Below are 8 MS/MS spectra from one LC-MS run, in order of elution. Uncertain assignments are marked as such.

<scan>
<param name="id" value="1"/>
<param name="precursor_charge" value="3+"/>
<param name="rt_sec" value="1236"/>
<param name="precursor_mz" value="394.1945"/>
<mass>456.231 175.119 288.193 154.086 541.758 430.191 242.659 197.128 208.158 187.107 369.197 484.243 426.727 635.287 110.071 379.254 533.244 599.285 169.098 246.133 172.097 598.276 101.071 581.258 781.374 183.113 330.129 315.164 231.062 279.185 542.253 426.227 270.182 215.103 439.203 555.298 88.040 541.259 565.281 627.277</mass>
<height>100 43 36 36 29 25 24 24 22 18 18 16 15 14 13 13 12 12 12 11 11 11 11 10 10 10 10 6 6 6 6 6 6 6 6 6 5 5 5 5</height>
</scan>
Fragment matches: no assignments
First choice: no peptide assigned
Neutral mass: 1179.562 Da

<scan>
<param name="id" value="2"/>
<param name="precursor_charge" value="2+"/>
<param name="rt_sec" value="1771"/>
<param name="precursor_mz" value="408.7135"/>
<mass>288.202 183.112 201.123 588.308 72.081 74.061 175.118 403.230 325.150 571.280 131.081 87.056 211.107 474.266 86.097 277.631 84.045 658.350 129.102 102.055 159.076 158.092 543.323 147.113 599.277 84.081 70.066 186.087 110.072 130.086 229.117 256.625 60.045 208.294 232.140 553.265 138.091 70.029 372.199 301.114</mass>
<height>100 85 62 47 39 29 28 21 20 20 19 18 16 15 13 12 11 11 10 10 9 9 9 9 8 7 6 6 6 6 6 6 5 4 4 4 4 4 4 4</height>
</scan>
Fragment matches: 72.081 imm V, 84.045 imm E-H2O, 86.097 imm L/I, 87.056 imm N, 102.055 a(1), 158.092 y(1)-NH3, 175.118 y(1), 186.087 int. NA, 201.123 a(2), 211.107 b(2)-H2O, 229.117 b(2), 288.202 y(2), 301.114 int. NAD, 325.150 b(3)-H2O, 403.230 y(3), 474.266 y(4), 571.280 y(5)-NH3, 588.308 y(5)
First choice: EVNADIR
ID confidence: 0.95
Precursor error: -1.6 ppm | Matched intensity: 63% | Neutral mass: 815.412 Da | Residues the ladder does not order: E1-V2

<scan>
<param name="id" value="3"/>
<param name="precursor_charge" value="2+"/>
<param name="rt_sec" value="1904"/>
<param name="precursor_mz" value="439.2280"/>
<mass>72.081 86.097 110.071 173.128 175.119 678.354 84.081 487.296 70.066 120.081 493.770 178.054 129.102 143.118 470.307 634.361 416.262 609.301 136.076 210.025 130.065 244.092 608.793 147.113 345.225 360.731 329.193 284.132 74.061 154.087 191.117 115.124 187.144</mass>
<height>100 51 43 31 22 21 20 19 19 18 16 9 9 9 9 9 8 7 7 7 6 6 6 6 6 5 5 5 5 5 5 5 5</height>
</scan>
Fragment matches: 72.081 imm V, 120.081 imm F, 175.119 y(1), 244.092 b(3), 345.225 y(3), 416.262 y(4), 487.296 y(5), 634.361 y(6)
First choice: GDAFAAAVR
ID confidence: 0.80
Neutral mass: 876.441 Da

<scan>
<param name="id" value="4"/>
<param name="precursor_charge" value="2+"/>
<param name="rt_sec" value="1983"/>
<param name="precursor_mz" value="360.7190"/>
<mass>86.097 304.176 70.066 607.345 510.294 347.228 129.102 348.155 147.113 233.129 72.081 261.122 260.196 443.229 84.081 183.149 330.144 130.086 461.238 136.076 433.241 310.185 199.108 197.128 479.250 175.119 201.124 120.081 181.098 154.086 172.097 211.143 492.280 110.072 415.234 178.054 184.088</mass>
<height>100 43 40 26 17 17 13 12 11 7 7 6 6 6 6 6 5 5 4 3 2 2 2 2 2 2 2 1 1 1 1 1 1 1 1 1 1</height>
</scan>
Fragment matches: no assignments
First choice: unidentified
Neutral mass: 719.423 Da

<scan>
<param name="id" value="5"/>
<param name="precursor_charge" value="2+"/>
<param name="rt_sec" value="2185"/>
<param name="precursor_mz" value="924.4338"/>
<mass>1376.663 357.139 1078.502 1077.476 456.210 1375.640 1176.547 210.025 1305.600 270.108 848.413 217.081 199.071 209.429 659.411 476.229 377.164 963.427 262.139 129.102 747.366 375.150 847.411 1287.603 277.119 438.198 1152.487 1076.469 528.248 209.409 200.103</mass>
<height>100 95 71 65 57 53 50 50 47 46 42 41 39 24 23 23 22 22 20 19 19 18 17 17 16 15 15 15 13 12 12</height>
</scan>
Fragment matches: no assignments
First choice: unidentified
Neutral mass: 1846.853 Da

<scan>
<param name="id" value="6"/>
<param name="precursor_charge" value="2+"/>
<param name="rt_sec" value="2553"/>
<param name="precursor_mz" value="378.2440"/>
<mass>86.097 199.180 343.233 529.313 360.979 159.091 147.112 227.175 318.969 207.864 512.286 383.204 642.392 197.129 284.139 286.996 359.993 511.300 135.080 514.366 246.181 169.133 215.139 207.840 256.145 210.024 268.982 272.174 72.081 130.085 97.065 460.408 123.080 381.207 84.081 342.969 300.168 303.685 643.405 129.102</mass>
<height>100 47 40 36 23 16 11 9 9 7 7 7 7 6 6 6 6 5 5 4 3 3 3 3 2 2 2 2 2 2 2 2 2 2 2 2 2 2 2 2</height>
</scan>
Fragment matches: no assignments
First choice: no reliable match
Neutral mass: 754.473 Da

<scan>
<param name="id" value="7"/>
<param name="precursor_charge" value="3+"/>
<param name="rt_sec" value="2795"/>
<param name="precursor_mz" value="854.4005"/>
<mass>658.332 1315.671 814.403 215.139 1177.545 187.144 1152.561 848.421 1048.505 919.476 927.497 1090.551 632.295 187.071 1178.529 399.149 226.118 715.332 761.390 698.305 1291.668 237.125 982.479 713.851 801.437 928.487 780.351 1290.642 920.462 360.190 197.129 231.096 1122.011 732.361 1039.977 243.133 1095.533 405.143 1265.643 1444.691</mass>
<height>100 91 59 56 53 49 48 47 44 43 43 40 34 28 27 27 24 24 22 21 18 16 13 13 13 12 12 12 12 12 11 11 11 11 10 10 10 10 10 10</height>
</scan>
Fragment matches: no assignments
First choice: unidentified
Neutral mass: 2560.180 Da

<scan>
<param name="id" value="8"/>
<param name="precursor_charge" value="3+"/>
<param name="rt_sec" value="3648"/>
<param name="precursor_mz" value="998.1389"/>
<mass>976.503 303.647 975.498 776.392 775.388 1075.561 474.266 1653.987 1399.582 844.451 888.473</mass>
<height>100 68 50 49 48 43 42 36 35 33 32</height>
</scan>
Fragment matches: 474.266 y(4), 775.388 y(7), 776.392 y(7) iso1, 888.473 y(8), 975.498 y(9)
First choice: TIDNDLGATDYTFGFDTAVSIATEAIDR
ID confidence: 0.60
Neutral mass: 2991.395 Da

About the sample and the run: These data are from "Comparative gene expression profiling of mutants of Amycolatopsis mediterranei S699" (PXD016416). This sample is of Amycolatopsis mediterranei S699 origin. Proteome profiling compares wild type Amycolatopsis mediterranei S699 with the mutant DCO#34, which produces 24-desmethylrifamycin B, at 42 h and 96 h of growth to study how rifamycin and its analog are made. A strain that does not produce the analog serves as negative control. Sample details: material: cells. The peptides result from digestion with trypsin. Mass spectrometer: Q Exactive.